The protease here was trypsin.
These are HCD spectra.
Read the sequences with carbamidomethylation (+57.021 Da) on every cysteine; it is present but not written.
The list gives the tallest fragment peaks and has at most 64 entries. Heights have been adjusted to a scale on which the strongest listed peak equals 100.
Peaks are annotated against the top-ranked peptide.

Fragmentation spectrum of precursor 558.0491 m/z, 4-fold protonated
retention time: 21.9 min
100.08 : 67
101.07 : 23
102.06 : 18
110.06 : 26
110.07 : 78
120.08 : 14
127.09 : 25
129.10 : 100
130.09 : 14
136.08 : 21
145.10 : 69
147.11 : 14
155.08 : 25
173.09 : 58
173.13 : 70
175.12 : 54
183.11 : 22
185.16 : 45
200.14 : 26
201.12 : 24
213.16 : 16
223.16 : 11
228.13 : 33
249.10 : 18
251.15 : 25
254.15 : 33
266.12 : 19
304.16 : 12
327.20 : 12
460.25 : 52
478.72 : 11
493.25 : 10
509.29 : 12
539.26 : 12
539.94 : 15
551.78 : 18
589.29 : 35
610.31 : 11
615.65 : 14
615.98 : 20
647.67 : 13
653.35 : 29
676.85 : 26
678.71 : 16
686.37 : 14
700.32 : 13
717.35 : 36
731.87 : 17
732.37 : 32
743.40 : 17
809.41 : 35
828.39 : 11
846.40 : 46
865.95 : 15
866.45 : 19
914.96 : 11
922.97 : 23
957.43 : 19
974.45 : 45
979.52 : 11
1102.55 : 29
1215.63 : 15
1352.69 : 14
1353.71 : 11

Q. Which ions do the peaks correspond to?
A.
mz,ion
175.12,y1
304.16,y2
460.25,y4
589.29,y5
717.35,y6
846.40,y7
974.45,y8
1102.55,y9
551.78,y9 2+
1215.63,y10
1352.69,y11
676.85,y11 2+
809.41,y13 2+
539.94,y13 3+
865.95,y14 2+
922.97,y15 2+
615.65,y15 3+
653.35,y16 3+
686.37,y17 3+
173.09,b2
700.32,y6-NH3
828.39,y7-H2O
957.43,y8-NH3
478.72,y8-H2O 2+
731.87,y12-H2O 2+
732.37,y12-NH3 2+
155.08,b2-H2O
254.15,b3-H2O
145.10,a2
173.13,int. TV-CO
183.11,int. TV-H2O
185.16,int. VL-CO
200.14,int. LN-CO
201.12,int. TV
213.16,int. VL
223.16,int. LH-CO
228.13,int. LN
251.15,int. LH
266.12,int. HQ
327.20,int. VLN
493.25,int. NLHQ
101.07,immonium Q
102.06,immonium E
110.07,immonium H
615.98,y15 3+ isotope
866.45,y14 2+ isotope

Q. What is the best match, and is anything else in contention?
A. ATVLNLHQHLKQEQEGVER
Match confidence: very strong, 99%